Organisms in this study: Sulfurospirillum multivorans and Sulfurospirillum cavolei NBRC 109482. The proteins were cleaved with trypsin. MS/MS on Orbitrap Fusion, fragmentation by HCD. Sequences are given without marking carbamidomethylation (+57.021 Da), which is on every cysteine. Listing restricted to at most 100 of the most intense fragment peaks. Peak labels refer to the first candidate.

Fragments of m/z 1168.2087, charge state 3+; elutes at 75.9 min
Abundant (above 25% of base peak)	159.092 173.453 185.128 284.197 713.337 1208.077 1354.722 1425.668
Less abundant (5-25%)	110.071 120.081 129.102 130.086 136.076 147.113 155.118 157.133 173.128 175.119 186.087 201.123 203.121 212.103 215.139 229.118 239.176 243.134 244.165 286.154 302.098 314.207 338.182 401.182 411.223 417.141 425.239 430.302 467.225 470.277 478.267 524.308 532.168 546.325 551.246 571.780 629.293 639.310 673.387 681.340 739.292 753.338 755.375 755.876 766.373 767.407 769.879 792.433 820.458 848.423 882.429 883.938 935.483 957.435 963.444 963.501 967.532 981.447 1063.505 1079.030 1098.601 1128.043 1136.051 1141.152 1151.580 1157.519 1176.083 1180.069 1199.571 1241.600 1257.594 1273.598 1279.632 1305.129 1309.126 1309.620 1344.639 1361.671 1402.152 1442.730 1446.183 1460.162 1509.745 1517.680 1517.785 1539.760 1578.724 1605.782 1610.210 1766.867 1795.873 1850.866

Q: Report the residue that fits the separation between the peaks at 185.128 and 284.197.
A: The step is 99.069; valine (V) has residue mass 99.068 and matches it.

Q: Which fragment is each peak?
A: 175.119 (y1), 338.182 (y2), 467.225 (y3), 639.310 (y5), 767.407 (y6), 882.429 (y7), 571.780 (y9(2+)), 629.293 (y10(2+)), 1425.668 (y12), 713.337 (y12(2+)), 769.879 (y13(2+)), 1766.867 (y15), 883.938 (y15(2+)), 1079.030 (y18(2+)), 1136.051 (y19(2+)), 1208.077 (y21(2+)), 1273.598 (y22(2+)), 1309.126 (y23(2+)), 1344.639 (y24(2+)), 1402.152 (y25(2+)), 1610.210 (y28(2+)), 185.128 (b2), 284.197 (b3), 470.277 (b4), 957.435 (b9), 551.246 (y4-17), 1361.671 (y12-64), 681.340 (y12-64(2+)), 1176.083 (y21-64(2+)), 1199.571 (y21-17(2+)), 1241.600 (y22-64(2+)), 157.133 (a2), 302.098 (DDA internal), 401.182 (VWD internal), 411.223 (EIPA internal), 417.141 (WDD internal), 532.168 (WDDD internal), 136.076 (immonium Y), 159.092 (immonium W)

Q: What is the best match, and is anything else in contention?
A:
1. ALVWDDDAAMGSNYQVVEIPADLM[Oxidation]DKATEYR, 0.99

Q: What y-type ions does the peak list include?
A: y1, y2, y3, y5, y6, y7, y9, y10, y12, y13, y15, y18, y19, y21, y22, y23, y24, y25 and y28.

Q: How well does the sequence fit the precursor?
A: Referenced to the computed m/z of 1168.2096, the error is -0.7 ppm.

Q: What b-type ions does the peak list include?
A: b2, b3, b4 and b9.

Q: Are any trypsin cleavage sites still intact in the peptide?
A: Missed cleavage count: 1; located after K26.